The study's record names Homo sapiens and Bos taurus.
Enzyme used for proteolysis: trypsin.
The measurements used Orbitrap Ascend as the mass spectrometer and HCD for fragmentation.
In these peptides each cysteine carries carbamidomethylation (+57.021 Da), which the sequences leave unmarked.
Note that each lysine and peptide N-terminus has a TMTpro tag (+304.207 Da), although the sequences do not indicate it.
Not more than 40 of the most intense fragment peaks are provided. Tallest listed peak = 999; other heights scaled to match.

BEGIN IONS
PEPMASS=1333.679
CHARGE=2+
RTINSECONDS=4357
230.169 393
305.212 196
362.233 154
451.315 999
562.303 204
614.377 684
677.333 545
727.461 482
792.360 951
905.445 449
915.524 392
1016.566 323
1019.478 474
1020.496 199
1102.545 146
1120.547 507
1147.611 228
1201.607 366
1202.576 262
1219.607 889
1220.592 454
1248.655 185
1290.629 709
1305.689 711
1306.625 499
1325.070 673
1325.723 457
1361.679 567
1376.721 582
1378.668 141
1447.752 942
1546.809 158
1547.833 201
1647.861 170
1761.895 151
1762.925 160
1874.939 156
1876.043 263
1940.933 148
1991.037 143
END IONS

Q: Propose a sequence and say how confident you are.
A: {"GAEDDLNTVAAGTMTGMLYK": 0.99}

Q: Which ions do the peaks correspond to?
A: y1 451.315, y2 614.377, y3 727.461, y5 915.524, y6 1016.566, y7 1147.611, y8 1248.655, y9 1305.689, y10 1376.721, y11 1447.752, y12 1546.809, y13 1647.861, y14 1761.895, b1 362.233, b3 562.303, b4 677.333, b5 792.360, b6 905.445, b7 1019.478, b8 1120.547, b9 1219.607, b10 1290.629, b11 1361.679, b8-H2O 1102.545, b9-H2O 1201.607, b9-NH3 1202.576, cleaved tag 305.212

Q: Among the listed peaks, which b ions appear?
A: b1, b3, b4, b5, b6, b7, b8, b9, b10 and b11.

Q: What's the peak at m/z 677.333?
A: m/z 677.333 corresponds to b4, i.e. the first 4 residues (GAED), charge 1+.

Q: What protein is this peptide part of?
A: Mitochondrial import inner membrane translocase subunit Tim23B (TIMM23B, Q5SRD1, Homo sapiens), residues 150 to 169; the same sequence is also encoded elsewhere (other genes: 2).

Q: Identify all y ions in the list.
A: y1, y2, y3, y5, y6, y7, y8, y9, y10, y11, y12, y13 and y14.